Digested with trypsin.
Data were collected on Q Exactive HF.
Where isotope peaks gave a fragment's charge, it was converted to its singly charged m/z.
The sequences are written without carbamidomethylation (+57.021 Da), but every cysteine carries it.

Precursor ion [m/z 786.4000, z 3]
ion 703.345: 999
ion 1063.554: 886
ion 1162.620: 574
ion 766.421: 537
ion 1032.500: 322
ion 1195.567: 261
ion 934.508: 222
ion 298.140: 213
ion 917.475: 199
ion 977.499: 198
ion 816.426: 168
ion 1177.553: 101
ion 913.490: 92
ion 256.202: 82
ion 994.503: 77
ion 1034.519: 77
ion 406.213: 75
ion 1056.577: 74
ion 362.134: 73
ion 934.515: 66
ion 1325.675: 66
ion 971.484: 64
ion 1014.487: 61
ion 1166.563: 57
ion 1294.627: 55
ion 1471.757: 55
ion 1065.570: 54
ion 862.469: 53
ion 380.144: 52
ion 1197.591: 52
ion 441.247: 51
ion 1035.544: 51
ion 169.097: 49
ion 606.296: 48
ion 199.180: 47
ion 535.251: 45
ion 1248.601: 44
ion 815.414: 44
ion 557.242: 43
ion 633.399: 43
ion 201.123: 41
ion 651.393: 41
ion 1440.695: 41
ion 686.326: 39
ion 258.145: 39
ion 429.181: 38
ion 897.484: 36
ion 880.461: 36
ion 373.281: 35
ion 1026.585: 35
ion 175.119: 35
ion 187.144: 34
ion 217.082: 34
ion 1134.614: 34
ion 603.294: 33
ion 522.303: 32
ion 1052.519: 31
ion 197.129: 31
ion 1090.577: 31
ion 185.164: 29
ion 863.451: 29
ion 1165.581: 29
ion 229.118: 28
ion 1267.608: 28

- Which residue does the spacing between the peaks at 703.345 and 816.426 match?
  The residue matching the gap of 113.081 is leucine or isoleucine (L/I), residue mass 113.084.

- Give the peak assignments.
  406.21  y3+
535.25  y4+
606.30  y5+
703.35  y6+
816.43  y7+
917.48  y8+
1032.50  y9+
1195.57  y10+
1294.63  y11+
651.39  b7+
766.42  b8+
934.51  b10+
1063.55  b11+
1162.62  b12+
1325.68  b13+
1440.70  b14+
258.15  y2-NH3+
686.33  y6-NH3+
1014.49  y9-H2O+
1177.55  y10-H2O+
169.10  int(PA)
201.12  int(LD-CO)
217.08  int(DT)
229.12  int(LD)
298.14  int(PAE)
362.13  int(YDT-H2O)
380.14  int(YDT)
429.18  int(PAEM)
557.24  int(PAEMQ)

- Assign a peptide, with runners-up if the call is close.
  RLGPGGLDPAEVYDTLPAEMQK [99%]